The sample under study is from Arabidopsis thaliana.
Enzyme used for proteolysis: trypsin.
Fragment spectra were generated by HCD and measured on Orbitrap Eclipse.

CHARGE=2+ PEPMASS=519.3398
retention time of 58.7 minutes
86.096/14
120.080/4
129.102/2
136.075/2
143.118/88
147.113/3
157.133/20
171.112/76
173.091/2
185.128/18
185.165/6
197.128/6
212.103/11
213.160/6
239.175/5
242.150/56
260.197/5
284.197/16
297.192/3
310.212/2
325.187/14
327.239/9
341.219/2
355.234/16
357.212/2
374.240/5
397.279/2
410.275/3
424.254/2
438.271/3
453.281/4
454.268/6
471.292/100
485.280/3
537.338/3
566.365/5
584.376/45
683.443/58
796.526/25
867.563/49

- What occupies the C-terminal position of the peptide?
  Lysine (K)

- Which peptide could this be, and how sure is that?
  AVALVLPNLK
Estimated probability: 0.99
Close rivals: nothing close

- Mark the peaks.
  471.29 -> y4, 143.12 -> a2, 171.11 -> b2, 683.44 -> y6, 242.15 -> b3, 867.56 -> y8, 584.38 -> y5, 796.53 -> y7, 157.13 -> int(AL-CO), 185.13 -> int(AL), 284.20 -> int(VAL), 355.23 -> b4, 86.10 -> immonium L/I, 325.19 -> int(LPN), 212.10 -> int(PN), 327.24 -> a4, 454.27 -> y4-NH3, 185.17 -> int(LV-CO), 213.16 -> int(LV), 374.24 -> y3, 260.20 -> y2, 453.28 -> y4-H2O, 438.27 -> int(LPNL), 147.11 -> y1, 310.21 -> int(VLP), 129.10 -> y1-H2O, 357.21 -> y3-NH3, 424.25 -> int(VLPN), 397.28 -> int(ALVL)

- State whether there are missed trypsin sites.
  Missed cleavages: none.